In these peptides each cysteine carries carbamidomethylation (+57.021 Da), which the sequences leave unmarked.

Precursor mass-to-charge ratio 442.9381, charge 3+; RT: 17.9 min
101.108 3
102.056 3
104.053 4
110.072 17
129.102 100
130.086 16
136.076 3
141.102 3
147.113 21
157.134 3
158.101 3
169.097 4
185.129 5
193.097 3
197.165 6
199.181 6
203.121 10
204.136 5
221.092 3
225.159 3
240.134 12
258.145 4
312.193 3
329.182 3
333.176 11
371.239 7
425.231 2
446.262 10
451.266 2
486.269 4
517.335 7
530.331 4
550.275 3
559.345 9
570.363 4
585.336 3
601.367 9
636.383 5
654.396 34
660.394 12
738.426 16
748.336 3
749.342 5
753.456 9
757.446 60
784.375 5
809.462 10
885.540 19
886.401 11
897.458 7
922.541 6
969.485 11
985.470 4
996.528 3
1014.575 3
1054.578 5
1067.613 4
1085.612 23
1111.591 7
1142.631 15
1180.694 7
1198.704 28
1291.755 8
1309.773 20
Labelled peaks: 147.113 [y1]; 333.176 [y3]; 446.262 [y4]; 559.345 [y5]; 660.394 [y6]; 757.446 [y7]; 885.540 [y8]; 1014.575 [y9]; 1085.612 [y10]; 1198.704 [y11]; 570.363 [b5]; 1180.694 [b11]; 129.102 [y1-H2O]; 130.086 [y1-NH3]; 258.145 [y2-H2O]; 1067.613 [y10-H2O]; 225.159 [b2-NH3]; 101.108 [a1]; 312.193 [internal PTL]; 329.182 [internal AEK]; 102.056 [E immonium]
Candidates:
  KLAEKPTLLGEK, probability 0.99
Modified residues: none; Elemental formula: C60H107N15O18; Monoisotopic mass: 1325.7919 Da; Precursor mass error: +0.5 ppm; Matched intensity: 53%; Cleavages seen: 10 of 11; Source protein: Uncharacterized protein (ACA1_311650, L8GUI6); Location: 16-27; Species: Acanthamoeba castellanii

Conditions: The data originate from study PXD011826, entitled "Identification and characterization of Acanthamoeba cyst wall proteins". Organism(s): Acanthamoeba castellanii str. Neff. Proteomic identification of cyst wall proteins of Acanthamoeba castellanii from purified mature cyst walls. Biological replicates were digested in solution or in gel with trypsin or chymotrypsin and analysed by LC-MS/MS to identify lectin families. Sample details: strain: Neff; material: purified mature cyst walls. Proteolytic enzyme: trypsin.